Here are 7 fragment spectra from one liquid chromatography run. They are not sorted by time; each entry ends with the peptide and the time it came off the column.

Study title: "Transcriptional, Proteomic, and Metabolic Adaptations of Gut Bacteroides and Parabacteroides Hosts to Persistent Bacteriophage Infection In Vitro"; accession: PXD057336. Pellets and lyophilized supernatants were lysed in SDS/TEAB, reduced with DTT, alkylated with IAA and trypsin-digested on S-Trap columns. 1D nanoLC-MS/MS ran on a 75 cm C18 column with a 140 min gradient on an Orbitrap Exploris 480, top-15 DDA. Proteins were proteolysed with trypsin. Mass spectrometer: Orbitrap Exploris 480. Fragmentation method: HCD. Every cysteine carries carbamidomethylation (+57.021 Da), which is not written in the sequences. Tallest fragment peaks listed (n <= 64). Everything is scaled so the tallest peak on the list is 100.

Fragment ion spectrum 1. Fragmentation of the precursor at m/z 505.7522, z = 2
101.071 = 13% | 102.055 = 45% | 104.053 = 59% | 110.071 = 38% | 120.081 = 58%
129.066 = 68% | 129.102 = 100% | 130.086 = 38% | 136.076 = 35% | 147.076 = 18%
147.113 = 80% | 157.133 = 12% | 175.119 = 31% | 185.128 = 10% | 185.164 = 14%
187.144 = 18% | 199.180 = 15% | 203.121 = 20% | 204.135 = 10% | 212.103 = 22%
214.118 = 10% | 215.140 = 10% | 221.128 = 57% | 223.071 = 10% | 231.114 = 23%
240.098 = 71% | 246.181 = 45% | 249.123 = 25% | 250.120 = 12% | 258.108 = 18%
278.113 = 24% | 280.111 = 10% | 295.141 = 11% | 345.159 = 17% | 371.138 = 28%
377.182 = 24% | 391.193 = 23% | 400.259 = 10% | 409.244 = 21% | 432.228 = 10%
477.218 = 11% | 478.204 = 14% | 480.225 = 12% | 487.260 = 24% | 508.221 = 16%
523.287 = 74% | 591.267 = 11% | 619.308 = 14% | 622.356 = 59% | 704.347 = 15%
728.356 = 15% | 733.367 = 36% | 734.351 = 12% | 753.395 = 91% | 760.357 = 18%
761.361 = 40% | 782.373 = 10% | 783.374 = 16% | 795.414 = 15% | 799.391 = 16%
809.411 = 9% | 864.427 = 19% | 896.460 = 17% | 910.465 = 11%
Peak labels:
129.102 y(1)-H2O
753.395 y(6)
147.113 y(1)
523.287 y(4)
240.098 b(2)-H2O
622.356 y(5)
104.053 M immonium
102.055 a(1)
246.181 y(2)
130.086 y(1)-NH3
136.076 Y immonium
371.138 b(3)-H2O
377.182 internal-VNY
409.244 y(3)
864.427 y(7)-NH3
258.108 b(2)
345.159 internal-MVN
508.221 internal-MVNY
101.071 Q immonium
ID: EQMVNYVK (confident)
RT: 45.5 min

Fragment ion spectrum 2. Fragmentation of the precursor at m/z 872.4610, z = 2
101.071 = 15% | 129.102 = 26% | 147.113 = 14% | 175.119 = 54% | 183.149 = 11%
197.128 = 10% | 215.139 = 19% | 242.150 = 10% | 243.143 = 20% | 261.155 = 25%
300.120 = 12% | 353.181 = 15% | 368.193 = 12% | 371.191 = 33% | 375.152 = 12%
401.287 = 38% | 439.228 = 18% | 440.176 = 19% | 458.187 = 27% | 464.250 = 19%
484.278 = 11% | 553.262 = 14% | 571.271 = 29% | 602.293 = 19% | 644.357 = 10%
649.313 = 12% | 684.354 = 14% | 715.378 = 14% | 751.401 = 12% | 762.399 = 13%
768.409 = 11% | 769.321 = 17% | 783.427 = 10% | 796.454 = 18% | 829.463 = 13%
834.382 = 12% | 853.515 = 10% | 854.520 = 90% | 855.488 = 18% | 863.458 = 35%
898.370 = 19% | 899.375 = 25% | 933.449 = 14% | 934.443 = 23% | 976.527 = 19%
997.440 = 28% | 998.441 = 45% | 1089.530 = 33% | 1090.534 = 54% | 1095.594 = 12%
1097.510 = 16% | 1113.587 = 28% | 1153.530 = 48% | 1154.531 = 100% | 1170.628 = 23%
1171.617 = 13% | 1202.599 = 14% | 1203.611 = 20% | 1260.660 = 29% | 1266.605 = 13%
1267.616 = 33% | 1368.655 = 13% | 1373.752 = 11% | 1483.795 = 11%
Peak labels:
863.458 precursor-H2O++
371.191 b(3)
1260.660 y(11)
1113.587 y(10)
129.102 y(1)-H2O
261.155 y(2)
243.143 y(2)-H2O
215.139 a(2)
976.527 y(9)
353.181 b(3)-H2O
101.071 Q immonium
147.113 y(1)
762.399 y(7)
751.401 y(13)++
649.313 y(6)
1373.752 y(12)
484.278 b(4)
768.409 b(6)
ID: EIQIFHTILTTADNK (probable)
Apparently also in the isolation window: GTDTTIGVVEGM[Oxidation]QFDR (2+, m/z 871.40): y(1) 175.119, b(4) 375.152, y(7) 898.370, y(8) 997.440, y(10) 1153.530, y(11) 1266.605
RT: 80.6 min

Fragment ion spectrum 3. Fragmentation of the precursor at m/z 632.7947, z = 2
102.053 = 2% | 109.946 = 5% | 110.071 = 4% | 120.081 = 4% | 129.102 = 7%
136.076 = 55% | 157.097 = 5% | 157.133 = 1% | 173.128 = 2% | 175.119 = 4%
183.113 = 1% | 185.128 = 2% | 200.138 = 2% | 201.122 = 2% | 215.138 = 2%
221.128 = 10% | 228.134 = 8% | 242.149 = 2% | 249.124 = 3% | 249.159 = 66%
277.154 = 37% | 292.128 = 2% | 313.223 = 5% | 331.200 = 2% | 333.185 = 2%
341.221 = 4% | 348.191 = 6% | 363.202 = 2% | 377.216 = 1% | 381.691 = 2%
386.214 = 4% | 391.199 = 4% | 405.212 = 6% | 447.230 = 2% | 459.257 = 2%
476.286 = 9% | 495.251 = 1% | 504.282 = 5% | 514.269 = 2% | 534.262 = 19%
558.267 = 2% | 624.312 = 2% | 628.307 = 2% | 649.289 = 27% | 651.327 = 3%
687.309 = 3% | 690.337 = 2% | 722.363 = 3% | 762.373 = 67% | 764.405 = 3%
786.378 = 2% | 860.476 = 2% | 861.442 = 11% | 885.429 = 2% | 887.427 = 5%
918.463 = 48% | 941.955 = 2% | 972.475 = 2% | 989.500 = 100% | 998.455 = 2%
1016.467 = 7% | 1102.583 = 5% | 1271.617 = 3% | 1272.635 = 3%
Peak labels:
136.076 Y immonium
221.128 a(2)
1016.467 y(8)
887.427 y(7)
175.119 y(1)
120.081 F immonium
687.309 y(5)
249.124 b(2)
998.455 y(8)-H2O
786.378 y(6)
558.267 y(4)
ID: TFETVEYYGR (confident)
Apparently also in the isolation window: YLAGVLDSNASR (2+, m/z 633.33): b(2) 277.154, y(3) 333.185, b(3) 348.191, b(4) 405.212, y(4) 447.230, b(5) 504.282, y(5) 534.262, y(6) 649.289, y(7) 762.373, y(8) 861.442, y(9) 918.463, y(10) 989.500, y(11) 1102.583
RT: 59.2 min

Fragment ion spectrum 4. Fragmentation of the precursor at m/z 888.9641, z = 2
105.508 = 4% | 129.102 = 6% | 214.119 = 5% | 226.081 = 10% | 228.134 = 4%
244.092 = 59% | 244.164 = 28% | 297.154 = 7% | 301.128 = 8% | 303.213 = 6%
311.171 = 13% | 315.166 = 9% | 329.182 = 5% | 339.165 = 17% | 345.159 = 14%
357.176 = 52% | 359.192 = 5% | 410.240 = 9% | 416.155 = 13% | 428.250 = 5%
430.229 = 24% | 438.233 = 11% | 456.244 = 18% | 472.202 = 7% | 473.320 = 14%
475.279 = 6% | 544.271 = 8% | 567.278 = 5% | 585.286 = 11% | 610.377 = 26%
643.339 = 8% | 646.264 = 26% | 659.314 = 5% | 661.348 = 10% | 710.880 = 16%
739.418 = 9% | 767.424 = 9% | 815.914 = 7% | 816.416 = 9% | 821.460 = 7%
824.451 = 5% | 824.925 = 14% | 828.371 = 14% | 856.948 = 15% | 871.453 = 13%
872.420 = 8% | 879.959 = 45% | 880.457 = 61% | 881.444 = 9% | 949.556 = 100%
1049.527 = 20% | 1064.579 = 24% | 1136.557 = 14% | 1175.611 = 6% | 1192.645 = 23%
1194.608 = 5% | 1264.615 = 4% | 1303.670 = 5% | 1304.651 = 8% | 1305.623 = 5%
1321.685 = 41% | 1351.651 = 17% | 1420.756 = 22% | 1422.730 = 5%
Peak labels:
949.556 y(8)
880.457 precursor-NH3++
244.092 b(2)
357.176 b(3)
879.959 precursor-H2O++
1321.685 y(11)
610.377 y(5)
1064.579 y(9)
1192.645 y(10)
1420.756 y(12)
456.244 b(4)
339.165 b(3)-H2O
710.880 y(12)++
828.371 b(7)
473.320 y(4)
585.286 b(5)
438.233 b(4)-H2O
661.348 y(11)++
226.081 b(2)-H2O
816.416 b(14)++ M+1
767.424 y(13)++
739.418 y(6)
1304.651 y(11)-NH3
815.914 b(14)++
472.202 internal-VEQD
475.279 y(8)++
129.102 y(1)-H2O
1175.611 y(10)-NH3
303.213 y(2)
1303.670 y(11)-H2O
329.182 a(3)
567.278 b(5)-H2O
824.451 y(14)++
228.134 internal-NI
ID: ENIVEQDPLEHGIRK (confident)
Apparently also in the isolation window: VNTISQSPTMTTAGSGVK (2+, m/z 889.95): b(2) 214.119, b(3) 315.166, b(4) 428.250, b(6) 643.339, y(11) 1049.527, y(12) 1136.557, y(13) 1264.615, y(14) 1351.651
RT: 50.7 min

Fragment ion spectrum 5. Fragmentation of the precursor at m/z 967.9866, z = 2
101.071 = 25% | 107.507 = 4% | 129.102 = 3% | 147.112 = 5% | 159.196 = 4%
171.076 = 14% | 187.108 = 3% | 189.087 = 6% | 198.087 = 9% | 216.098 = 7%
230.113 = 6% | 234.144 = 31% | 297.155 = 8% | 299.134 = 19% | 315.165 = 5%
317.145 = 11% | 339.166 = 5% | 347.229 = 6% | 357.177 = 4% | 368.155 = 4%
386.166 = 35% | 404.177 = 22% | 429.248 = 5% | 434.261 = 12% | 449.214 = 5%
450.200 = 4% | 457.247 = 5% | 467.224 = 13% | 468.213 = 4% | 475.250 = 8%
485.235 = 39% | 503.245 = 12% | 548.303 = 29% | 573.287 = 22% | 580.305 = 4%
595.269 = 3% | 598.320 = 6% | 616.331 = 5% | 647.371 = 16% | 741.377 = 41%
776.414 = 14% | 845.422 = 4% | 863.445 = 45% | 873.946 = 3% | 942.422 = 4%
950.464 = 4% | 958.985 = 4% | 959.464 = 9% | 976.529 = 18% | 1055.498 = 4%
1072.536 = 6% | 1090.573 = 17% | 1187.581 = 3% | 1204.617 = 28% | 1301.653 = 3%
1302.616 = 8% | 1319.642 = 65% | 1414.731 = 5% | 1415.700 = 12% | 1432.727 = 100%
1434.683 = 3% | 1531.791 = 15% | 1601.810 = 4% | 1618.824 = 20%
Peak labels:
1432.727 y(13)
1319.642 y(12)
863.445 y(8)
485.235 b(5)-H2O
386.166 b(4)-H2O
234.144 y(2)
548.303 y(5)
1204.617 y(11)
101.071 Q immonium
404.177 b(4)
1618.824 y(15)
299.134 b(3)-H2O
976.529 y(9)
1090.573 y(10)
647.371 y(6)
1531.791 y(14)
171.076 b(2)-H2O
776.414 y(7)
434.261 y(4)
503.245 b(5)
1415.700 y(13)-NH3
317.145 b(3)
959.464 precursor-NH3++
198.087 internal-QS-H2O
297.155 internal-QSV-H2O
475.250 a(5)
1302.616 y(12)-NH3
216.098 internal-QS
347.229 y(3)
598.320 b(6)-H2O
230.113 internal-TQ
189.087 b(2)
315.165 internal-QSV
616.331 b(6)
147.112 y(1)
958.985 precursor-H2O++
942.422 b(9)-NH3
1055.498 b(10)-NH3
1601.810 y(15)-NH3
1187.581 y(11)-NH3
873.946 y(16)++
129.102 y(1)-H2O
187.108 internal-SV
ID: STQSVLDNNLSEVNSISK (confident)
RT: 69.3 min

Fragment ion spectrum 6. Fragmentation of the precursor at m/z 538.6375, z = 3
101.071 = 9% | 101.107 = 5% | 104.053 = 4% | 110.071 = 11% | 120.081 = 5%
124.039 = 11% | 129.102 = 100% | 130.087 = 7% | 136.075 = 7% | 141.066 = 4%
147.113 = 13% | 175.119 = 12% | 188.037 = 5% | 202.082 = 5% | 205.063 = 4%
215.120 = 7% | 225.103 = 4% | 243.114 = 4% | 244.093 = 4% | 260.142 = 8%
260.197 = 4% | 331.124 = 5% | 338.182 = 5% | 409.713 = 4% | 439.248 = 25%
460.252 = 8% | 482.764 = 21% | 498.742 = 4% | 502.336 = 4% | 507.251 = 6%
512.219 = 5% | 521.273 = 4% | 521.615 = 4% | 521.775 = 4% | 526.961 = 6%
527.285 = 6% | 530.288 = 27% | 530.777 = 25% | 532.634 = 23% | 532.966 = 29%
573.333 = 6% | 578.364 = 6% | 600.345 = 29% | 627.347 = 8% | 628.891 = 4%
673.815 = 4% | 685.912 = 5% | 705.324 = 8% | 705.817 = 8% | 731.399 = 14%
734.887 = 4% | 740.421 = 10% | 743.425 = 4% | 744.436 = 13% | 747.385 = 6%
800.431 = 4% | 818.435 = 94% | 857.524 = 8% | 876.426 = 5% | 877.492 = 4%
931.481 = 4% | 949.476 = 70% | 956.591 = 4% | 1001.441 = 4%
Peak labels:
129.102 y(1)-H2O
532.966 precursor-NH3+++
532.634 precursor-H2O+++
147.113 y(1)
744.436 y(6)
101.071 a(1)
857.524 y(7)
130.087 y(1)-NH3
578.364 y(10)++
101.107 K immonium
685.912 y(12)++
502.336 y(4)
244.093 b(2)
956.591 y(8)
743.425 y(13)++
628.891 y(11)++
ID: QDNTAKVINQNLKK (confident)
Apparently also in the isolation window: SNEM[Oxidation]PSQLR (2+, m/z 539.26): y(1) 175.119, b(2) 202.082, b(3) 331.124, y(5) 600.345, y(6) 747.385, y(7) 876.426
RT: 37.3 min

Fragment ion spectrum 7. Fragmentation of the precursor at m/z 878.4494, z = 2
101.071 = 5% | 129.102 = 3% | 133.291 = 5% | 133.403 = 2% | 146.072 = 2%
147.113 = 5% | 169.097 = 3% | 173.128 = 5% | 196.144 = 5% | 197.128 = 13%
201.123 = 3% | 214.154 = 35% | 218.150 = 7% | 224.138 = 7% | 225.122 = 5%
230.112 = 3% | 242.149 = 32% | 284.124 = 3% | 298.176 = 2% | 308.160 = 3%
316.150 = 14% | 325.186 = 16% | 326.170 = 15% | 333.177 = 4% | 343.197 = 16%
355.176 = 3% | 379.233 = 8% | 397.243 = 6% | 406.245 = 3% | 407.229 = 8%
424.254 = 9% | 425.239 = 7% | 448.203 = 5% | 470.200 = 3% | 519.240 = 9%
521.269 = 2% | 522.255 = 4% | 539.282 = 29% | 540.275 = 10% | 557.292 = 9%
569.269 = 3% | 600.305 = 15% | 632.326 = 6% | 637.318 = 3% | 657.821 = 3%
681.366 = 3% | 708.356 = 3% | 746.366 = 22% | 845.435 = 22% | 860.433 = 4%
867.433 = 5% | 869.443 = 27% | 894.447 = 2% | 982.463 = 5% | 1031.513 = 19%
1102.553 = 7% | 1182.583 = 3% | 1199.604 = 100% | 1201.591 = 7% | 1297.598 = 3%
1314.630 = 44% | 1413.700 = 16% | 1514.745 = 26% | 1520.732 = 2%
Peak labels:
1199.604 y(11)
1314.630 y(12)
214.154 a(2)
242.149 b(2)
539.282 b(5)-H2O
869.443 precursor-H2O++
1514.745 y(14)
845.435 y(8)
746.366 y(7)
1031.513 y(9)
343.197 b(3)
325.186 b(3)-H2O
1413.700 y(13)
326.170 b(3)-NH3
600.305 y(11)++
316.150 y(3)-NH3
424.254 b(4)-H2O
557.292 b(5)
519.240 y(5)
224.138 b(2)-H2O
1102.553 y(10)
425.239 b(4)-NH3
218.150 y(2)
632.326 y(6)
448.203 y(4)
225.122 b(2)-NH3
101.071 a(1)
147.113 y(1)
333.177 y(3)
201.123 y(2)-NH3
708.356 b(7)-NH3
355.176 internal-PAW
284.124 internal-DPA
637.318 b(6)-NH3
657.821 y(12)++
1182.583 y(11)-NH3
681.366 internal-PAWVNL
169.097 internal-PA
129.102 y(1)-H2O
470.200 internal-DPAW
1297.598 y(12)-NH3
1520.732 b(14)-H2O
ID: QLTVDPAWVNLADDAK (confident)
RT: 92.5 min